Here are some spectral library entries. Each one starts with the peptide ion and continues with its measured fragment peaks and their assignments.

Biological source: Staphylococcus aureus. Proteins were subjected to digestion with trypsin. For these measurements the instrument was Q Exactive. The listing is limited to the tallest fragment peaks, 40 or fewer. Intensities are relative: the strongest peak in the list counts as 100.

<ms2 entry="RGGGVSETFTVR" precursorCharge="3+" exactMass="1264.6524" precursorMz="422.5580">
<ions>
<ion mz="102.055" intensity="24" ion="immonium E"/>
<ion mz="110.071" intensity="4"/>
<ion mz="112.087" intensity="4" ion="immonium R-NH3"/>
<ion mz="120.081" intensity="42" ion="immonium F"/>
<ion mz="157.108" intensity="5" ion="y1-H2O"/>
<ion mz="173.128" intensity="10" ion="int TV-CO"/>
<ion mz="175.119" intensity="35" ion="y1"/>
<ion mz="189.087" intensity="7" ion="int SE-CO"/>
<ion mz="199.071" intensity="7" ion="int SE-H2O"/>
<ion mz="201.123" intensity="8" ion="int TV"/>
<ion mz="217.082" intensity="7" ion="int SE"/>
<ion mz="221.128" intensity="17" ion="int TF-CO"/>
<ion mz="231.113" intensity="5" ion="int TF-H2O"/>
<ion mz="249.123" intensity="7" ion="int TF"/>
<ion mz="257.161" intensity="8" ion="y2-NH3"/>
<ion mz="274.187" intensity="12" ion="y2"/>
<ion mz="300.178" intensity="14" ion="a4"/>
<ion mz="328.172" intensity="50" ion="b4"/>
<ion mz="358.208" intensity="4" ion="y3-NH3"/>
<ion mz="375.235" intensity="40" ion="y3"/>
<ion mz="382.219" intensity="9"/>
<ion mz="399.246" intensity="61" ion="a5"/>
<ion mz="427.241" intensity="29" ion="b5"/>
<ion mz="486.278" intensity="15" ion="a6"/>
<ion mz="496.262" intensity="25" ion="b6-H2O"/>
<ion mz="504.293" intensity="5" ion="y4-H2O"/>
<ion mz="514.273" intensity="18" ion="b6"/>
<ion mz="522.303" intensity="34" ion="y4"/>
<ion mz="579.325" intensity="4"/>
<ion mz="598.294" intensity="5"/>
<ion mz="605.339" intensity="4" ion="y5-H2O"/>
<ion mz="615.321" intensity="25" ion="a7"/>
<ion mz="623.351" intensity="33" ion="y5"/>
<ion mz="643.315" intensity="19" ion="b7"/>
<ion mz="716.370" intensity="8"/>
<ion mz="726.352" intensity="6" ion="b8-H2O"/>
<ion mz="734.382" intensity="9" ion="y6-H2O"/>
<ion mz="752.393" intensity="5" ion="y6"/>
<ion mz="821.415" intensity="5" ion="y7-H2O"/>
<ion mz="843.595" intensity="100"/>
</ions>
</ms2>
Est. probability: 0.99